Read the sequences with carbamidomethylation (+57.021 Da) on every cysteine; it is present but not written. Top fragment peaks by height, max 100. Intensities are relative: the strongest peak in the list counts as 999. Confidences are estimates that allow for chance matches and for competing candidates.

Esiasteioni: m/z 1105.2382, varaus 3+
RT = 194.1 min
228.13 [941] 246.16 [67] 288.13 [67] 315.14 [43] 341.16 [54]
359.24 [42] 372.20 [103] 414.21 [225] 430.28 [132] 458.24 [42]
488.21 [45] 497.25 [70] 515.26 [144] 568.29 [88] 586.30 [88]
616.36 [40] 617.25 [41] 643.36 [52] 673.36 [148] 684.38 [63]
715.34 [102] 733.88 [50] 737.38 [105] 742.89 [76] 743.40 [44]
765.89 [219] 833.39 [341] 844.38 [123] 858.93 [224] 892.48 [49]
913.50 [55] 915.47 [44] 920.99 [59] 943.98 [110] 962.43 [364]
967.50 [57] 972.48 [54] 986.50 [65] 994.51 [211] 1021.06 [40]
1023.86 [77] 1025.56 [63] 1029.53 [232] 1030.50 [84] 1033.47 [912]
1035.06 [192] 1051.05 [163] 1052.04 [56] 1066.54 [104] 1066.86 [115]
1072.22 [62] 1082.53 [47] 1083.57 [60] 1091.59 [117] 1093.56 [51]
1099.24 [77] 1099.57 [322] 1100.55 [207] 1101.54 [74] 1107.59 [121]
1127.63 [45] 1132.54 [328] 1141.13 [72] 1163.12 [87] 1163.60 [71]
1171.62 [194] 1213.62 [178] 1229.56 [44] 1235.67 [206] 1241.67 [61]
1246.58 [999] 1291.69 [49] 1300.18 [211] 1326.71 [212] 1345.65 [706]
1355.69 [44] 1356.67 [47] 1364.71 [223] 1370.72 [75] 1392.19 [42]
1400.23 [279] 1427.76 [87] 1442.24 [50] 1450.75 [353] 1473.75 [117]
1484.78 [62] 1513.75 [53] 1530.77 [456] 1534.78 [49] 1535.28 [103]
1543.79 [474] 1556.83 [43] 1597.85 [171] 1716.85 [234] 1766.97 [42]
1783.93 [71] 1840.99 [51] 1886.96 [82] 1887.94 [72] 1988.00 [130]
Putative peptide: VQWTAEEKQLITGLWGKVNVAECGGEALAR
P(correct): 99%
Not ruled out: none
Mods: only the fixed ones | Calculated mass: 3312.6925 Da | Intensity explained: 86% | Backbone bonds with an ion: 26 of 29 | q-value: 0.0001
Matched peaks: {"1246.58": "y12", "228.13": "b2", "1033.47": "y10", "1345.65": "y13", "1543.79": "y28(2+)", "1530.77": "y15", "962.43": "y9", "1450.75": "y27(2+)", "833.39": "y8", "1132.54": "y11", "1099.57": "prec-17(3+)", "1400.23": "y26(2+)", "1716.85": "y16", "1029.53": "y28(3+)", "414.21": "b3", "858.93": "y16(2+)", "1364.71": "y25(2+)", "765.89": "y15(2+)", "1326.71": "b11", "994.51": "y19(2+)", "1300.18": "y24(2+)", "1235.67": "y23(2+)", "1171.62": "y22(2+)", "1213.62": "b10", "1597.85": "b14", "1051.05": "y20(2+)", "673.36": "y7", "515.26": "b4", "430.28": "y4", "1988.00": "y19", "844.38": "b7", "1107.59": "y21(2+)", "1473.75": "y14", "1091.59": "b19(2+)", "943.98": "y18(2+)", "737.38": "y14(2+)", "1535.28": "y28-17(2+)", "372.20": "WGK internal", "715.34": "b6", "568.29": "b5-18", "586.30": "b5", "1427.76": "b12", "1163.12": "y22-17(2+)", "1886.96": "y18", "1099.24": "prec-18(3+)", "742.89": "b13(2+)", "1141.13": "b20(2+)", "1783.93": "b15", "497.25": "b4-18", "246.16": "y2", "288.13": "WT internal", "1025.56": "b18-18(2+)", "1484.78": "b13", "1072.22": "y29(3+)", "920.99": "b16(2+)", "967.50": "y27(3+)", "972.48": "b8", "1513.75": "y15-17", "733.88": "b13-18(2+)", "1442.24": "y27-17(2+)", "892.48": "b15(2+)", "1534.78": "b28(2+)", "1082.53": "b9-18", "488.21": "WTAE internal", "915.47": "y17(2+)", "1229.56": "y12-17", "315.14": "QW internal", "458.24": "TGLW internal", "359.24": "y3"}

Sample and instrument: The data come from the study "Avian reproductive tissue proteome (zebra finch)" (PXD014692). Taxon: Taeniopygia guttata. Conditions of this sample: run type: fraction series; extract: RIPA buffer protein extract, SDS-PAGE in-gel tryptic digest. Proteolysis was carried out with trypsin. Acquired on Q Exactive with HCD.